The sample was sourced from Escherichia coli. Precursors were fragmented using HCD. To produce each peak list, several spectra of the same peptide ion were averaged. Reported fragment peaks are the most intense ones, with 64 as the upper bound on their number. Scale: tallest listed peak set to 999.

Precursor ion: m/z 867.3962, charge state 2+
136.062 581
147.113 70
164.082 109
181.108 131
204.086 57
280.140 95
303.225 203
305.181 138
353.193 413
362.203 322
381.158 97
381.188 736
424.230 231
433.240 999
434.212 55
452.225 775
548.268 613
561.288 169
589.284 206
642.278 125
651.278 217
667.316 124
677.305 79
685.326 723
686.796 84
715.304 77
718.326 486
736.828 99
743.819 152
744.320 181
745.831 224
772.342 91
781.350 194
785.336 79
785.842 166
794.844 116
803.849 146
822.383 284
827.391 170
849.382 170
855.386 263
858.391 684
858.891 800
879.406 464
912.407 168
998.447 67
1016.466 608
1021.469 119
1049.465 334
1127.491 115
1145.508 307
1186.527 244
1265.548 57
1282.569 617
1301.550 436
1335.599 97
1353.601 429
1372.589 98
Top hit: ATAHAHEHGHHDAGGTK
Probability: 0.99
Close rivals: none found
Matched intensity: 89%; Backbone bonds with an ion: 15 of 16; Source protein: Cytochrome bo(3) ubiquinol oxidase subunit 3 (cyoC, P0ABJ3); Location: 9-25; Species: Escherichia coli
Assigned peaks: 147.11 (y1), 280.14 (int. AHA), 305.18 (y3), 353.19 (a4), 362.20 (y4), 381.16 (int. HDAG), 381.19 (b4), 424.23 (a5), 433.24 (y5), 434.21 (b5-H2O), 452.23 (b5), 548.27 (y6), 561.29 (a6), 589.28 (b6), 642.28 (b12-H2O++), 651.28 (b12++), 667.32 (y7-H2O), 677.31 (y13++), 685.33 (y7), 686.80 (b13++), 715.30 (b14++), 718.33 (b7), 736.83 (y14-H2O++), 743.82 (b15++), 744.32 (b15++ iso1), 745.83 (y14++), 772.34 (y15-H2O++), 781.35 (y15++), 785.34 (b16-H2O++), 822.38 (y8), 827.39 (a8), 855.39 (b8), 858.39 (precursor-H2O++), 858.89 (precursor-H2O++ iso1), 879.41 (y9), 912.41 (b9), 998.45 (y10-H2O), 1016.47 (y10), 1021.47 (a10), 1049.47 (b10), 1127.49 (y11-H2O), 1145.51 (y11), 1186.53 (b11), 1265.55 (y12-NH3), 1282.57 (y12), 1301.55 (b12), 1335.60 (y13-H2O), 1353.60 (y13), 1372.59 (b13)